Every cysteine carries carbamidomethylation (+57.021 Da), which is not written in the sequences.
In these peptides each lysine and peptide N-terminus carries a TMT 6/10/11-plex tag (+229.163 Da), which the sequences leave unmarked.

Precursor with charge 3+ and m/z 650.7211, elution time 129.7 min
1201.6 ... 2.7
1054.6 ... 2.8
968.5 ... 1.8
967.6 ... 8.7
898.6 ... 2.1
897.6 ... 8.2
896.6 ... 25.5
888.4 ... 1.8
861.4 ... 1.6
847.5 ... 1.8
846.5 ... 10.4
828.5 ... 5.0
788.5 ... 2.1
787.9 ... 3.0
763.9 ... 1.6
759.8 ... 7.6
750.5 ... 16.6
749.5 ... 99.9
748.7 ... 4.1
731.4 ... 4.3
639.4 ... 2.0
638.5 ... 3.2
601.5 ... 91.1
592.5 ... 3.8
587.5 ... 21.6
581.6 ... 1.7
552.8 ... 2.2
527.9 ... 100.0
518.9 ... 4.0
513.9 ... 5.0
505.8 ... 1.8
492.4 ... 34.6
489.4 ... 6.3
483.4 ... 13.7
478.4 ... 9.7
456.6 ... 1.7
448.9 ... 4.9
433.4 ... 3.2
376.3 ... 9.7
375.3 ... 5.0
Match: TILTTSHAFPYIK [99%]
Modifications: only the fixed ones
Formula: C87[13C]8H150N18[15N]2O23
Intensity explained: 90%
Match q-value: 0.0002
Protein match: Dedicator of cytokinesis protein 7 (DOCK7, Q96N67)
Observed mass: 1949.141 Da
Peak identities: 375.3 -> y(4)(2+); 376.3 -> y(1); 448.9 -> y(5)(2+); 483.4 -> b(7)-H2O(2+); 489.4 -> y(2); 492.4 -> b(7)(2+); 518.9 -> b(8)-H2O(2+); 527.9 -> b(8)(2+); 552.8 -> y(7)(2+); 587.5 -> y(8)-H2O(2+); 592.5 -> b(9)-H2O(2+); 601.5 -> b(9)(2+); 749.5 -> y(4); 750.5 -> y(4) isotope; 787.9 -> b(12)(2+); 828.5 -> b(6)-H2O; 846.5 -> b(6); 847.5 -> b(6) isotope; 896.6 -> y(5); 897.6 -> y(5) isotope; 967.6 -> y(6); 968.5 -> y(6) isotope; 1054.6 -> b(8); 1201.6 -> b(9)

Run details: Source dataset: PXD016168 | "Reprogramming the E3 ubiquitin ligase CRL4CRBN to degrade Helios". The material is from Homo sapiens. Recorded for this sample: run type: fraction series; strain: Jurkat; material: cells; health: T-cell acute lymphoblastic leukemia cell line; time: 4 hours; tmt channels: vehicle (DMSO) x3, ALV1 1 µM, ALV2 1 µM; fraction: 4. Proteolysis: trypsin. Acquisition details: instrument Orbitrap Fusion Lumos, fragmentation CID. The fragment scans are low resolution (about ±0.5 m/z).